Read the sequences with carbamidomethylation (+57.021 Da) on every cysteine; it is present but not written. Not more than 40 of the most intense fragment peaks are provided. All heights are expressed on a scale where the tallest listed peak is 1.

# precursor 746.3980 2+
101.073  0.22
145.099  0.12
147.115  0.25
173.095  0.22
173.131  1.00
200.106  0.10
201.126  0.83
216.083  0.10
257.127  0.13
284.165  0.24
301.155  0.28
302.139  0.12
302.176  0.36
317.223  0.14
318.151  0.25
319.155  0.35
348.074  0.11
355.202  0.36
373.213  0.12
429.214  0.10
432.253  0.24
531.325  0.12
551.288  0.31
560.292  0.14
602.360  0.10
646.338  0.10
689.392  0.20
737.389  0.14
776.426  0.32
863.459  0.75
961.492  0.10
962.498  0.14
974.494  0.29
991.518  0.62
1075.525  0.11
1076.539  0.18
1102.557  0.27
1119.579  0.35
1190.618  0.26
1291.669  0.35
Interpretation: TVTAQQSSSAVDAVK
Assignment confidence: secure, 99%
Other contenders: none found
Mods: none; Elemental formula: C61H106N18O25; Calculated monoisotopic mass: 1490.7577 Da; Share of listed intensity explained: 86%; Bond coverage: 12 of 14; Source protein: Amino acid ABC transporter substrate-binding protein (RAK27_16340, A0AAW9JXA4); Residues: 152-166; Species: Carnobacterium maltaromaticum; Order not fixed by the main ion series: T1-V2, A13-V14
Marked peaks: 147.115 is y1; 317.223 is y3; 432.253 is y4; 531.325 is y5; 602.360 is y6; 689.392 is y7; 776.426 is y8; 863.459 is y9; 991.518 is y10; 1119.579 is y11; 560.292 is y11^2; 1190.618 is y12; 1291.669 is y13; 646.338 is y13^2; 201.126 is b2; 302.176 is b3; 373.213 is b4; 974.494 is y10-17; 1102.557 is y11-17; 551.288 is y11-18^2; 284.165 is b3-18; 355.202 is b4-18; 173.131 is a2; 737.389 is prec-18^2; 145.099 is internal-TA-28; 173.095 is internal-TA; 200.106 is internal-AQ; 257.127 is internal-QQ; 301.155 is internal-TAQ; 429.214 is internal-TAQQ; 101.073 is imm Q

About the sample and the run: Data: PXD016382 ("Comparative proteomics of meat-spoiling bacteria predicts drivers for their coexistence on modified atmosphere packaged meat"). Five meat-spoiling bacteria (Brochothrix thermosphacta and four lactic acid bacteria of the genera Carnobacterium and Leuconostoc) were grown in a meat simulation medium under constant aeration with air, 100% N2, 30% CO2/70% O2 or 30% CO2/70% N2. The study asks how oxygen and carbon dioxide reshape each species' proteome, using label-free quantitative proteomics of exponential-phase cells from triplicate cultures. Sample conditions: material: bacterial cells; medium: meat simulation medium; time: exponential growth phase. For digestion, trypsin was used. Acquisition: HCD on Q Exactive HF-X.